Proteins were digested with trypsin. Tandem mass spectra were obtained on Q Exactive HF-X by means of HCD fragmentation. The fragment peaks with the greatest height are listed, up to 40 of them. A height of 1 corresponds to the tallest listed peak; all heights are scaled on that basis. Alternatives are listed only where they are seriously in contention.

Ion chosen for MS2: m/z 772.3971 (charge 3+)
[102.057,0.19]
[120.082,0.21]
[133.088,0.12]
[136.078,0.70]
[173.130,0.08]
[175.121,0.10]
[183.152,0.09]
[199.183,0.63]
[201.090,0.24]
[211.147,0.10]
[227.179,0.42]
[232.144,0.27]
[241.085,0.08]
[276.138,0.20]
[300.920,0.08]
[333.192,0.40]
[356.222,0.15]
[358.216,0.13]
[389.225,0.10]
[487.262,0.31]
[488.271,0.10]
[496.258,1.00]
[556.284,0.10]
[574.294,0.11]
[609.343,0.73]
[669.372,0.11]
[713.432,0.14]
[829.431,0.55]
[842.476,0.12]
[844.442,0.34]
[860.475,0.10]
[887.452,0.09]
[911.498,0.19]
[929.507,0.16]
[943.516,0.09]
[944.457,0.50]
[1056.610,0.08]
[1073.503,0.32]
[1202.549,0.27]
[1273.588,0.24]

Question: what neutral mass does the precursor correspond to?
The calculation (m/z − 1.00728) × 3 returns 2314.169 Da.

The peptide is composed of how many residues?
Residues: 20.

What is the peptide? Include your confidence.
IIEPLFESIAEEDGYLYTGR
Probability correct: 0.99

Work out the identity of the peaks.
175.121 (y1+), 232.144 (y2+), 333.192 (y3+), 496.258 (y4+), 609.343 (y5+), 829.431 (y7+), 944.457 (y8+), 1073.503 (y9+), 1202.549 (y10+), 1273.588 (y11+), 227.179 (b2+), 356.222 (b3+), 713.432 (b6+), 842.476 (b7+), 929.507 (b8+), 911.498 (b8-H2O+), 199.183 (a2+), 183.152 (internal-PL-CO), 201.090 (internal-AE), 211.147 (internal-PL), 358.216 (internal-PLF), 487.262 (internal-EPLF), 574.294 (internal-PLFES), 102.057 (E immonium), 120.082 (F immonium), 136.078 (Y immonium)

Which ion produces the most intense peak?
For m/z 496.258, the assignment is y4+: the last 4 residues (YTGR), charge 1+.